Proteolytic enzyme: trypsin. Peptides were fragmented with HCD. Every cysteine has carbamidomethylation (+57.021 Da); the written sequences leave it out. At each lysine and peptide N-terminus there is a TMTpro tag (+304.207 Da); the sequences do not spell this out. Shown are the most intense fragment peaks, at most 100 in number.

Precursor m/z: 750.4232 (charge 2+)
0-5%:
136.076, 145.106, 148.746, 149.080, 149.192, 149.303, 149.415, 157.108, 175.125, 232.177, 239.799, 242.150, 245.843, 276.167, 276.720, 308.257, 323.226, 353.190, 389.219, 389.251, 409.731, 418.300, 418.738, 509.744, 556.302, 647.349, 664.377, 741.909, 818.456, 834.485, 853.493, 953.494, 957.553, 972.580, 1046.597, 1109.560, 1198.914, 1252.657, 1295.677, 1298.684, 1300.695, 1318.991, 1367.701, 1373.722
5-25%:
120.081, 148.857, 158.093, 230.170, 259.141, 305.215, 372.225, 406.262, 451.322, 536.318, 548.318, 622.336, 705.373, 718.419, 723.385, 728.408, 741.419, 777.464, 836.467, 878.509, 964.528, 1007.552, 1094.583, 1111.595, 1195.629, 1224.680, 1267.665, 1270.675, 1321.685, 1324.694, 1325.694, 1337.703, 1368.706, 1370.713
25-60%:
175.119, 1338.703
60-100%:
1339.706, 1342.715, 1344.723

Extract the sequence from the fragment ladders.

Precursor record: m/z 750.4232 | charge 2+ | neutral mass 1498.832 Da.

y ladder as read from the C-terminus, with water plus a proton (19.018) as the base:
y1 175.119: +156.101 = R
y2 276.167: +101.048 = T
y3 389.251: +113.084 = L/I
y4 536.318: +147.067 = F
y5 664.377: +128.059 = Q
y6 777.464: +113.087 = L/I
y7 878.509: +101.045 = T
y8 1007.552: +129.043 = E
y9 1094.583: +87.031 = S
Gap from the last y ion to MH+: 405.26 = T with the terminal +304.21

Series: b; read from: N-terminus; start: a proton (1.007):
b1 406.262: +405.255 = T with the terminal +304.21
b3 622.336: +216.074 = a gap (could be D + T, or E + S, in either order)
b4 723.385: +101.049 = T
b5 836.467: +113.082 = L/I
b6 964.528: +128.061 = Q
b7 1111.595: +147.067 = F
b8 1224.680: +113.085 = L/I
The gap from the last b ion to the whole peptide (MH+, less water) is 257.15, which corresponds to a gap (could be R + T, in either order)

The matched peptide reads TSETIQFLTR and has a calculated mass of 1498.832 Da. The masses do not tell L from I, so that choice is not read from the ladders.

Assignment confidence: confident, 99%
Assignments: 120.081 = immonium F; 157.108 = y1-H2O; 158.093 = y1-NH3; 175.119 = y1; 259.141 = y2-NH3; 276.167 = y2; 305.215 = intact tag; 372.225 = y3-NH3; 389.219 = int IQF; 389.251 = y3; 406.262 = b1; 536.318 = y4; 622.336 = b3; 647.349 = y5-NH3; 664.377 = y5; 705.373 = b4-H2O; 723.385 = b4; 741.419 = precursor-H2O++; 741.909 = precursor-NH3++; 777.464 = y6; 818.456 = b5-H2O; 836.467 = b5; 878.509 = y7; 964.528 = b6; 1007.552 = y8; 1094.583 = y9; 1111.595 = b7; 1224.680 = b8